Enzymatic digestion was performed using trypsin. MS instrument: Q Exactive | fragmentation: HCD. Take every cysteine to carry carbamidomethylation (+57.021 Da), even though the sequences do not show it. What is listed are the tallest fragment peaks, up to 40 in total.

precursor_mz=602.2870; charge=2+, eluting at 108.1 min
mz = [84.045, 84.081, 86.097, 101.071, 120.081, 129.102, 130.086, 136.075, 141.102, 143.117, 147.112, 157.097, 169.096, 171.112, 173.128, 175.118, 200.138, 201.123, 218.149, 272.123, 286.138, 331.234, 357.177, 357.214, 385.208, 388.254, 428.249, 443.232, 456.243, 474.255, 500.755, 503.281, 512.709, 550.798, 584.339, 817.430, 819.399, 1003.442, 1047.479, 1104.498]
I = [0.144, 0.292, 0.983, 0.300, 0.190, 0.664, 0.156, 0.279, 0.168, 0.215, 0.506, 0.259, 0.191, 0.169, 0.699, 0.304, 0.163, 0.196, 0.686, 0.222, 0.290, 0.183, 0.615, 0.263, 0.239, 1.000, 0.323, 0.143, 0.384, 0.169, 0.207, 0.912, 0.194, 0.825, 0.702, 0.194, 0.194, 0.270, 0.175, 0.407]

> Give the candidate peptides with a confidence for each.
VGDDGEEELIK, probability 99%

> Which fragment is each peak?
147.112: y1; 817.430: y7; 1047.479: y9; 1104.498: y10; 157.097: b2; 272.123: b3; 130.086: y1-NH3; 129.102: a2; 84.045: immonium E-H2O; 84.081: immonium K-NH3; 86.097: immonium L/I

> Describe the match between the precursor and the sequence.
The error is -6.0 ppm relative to the theoretical m/z of 602.2906.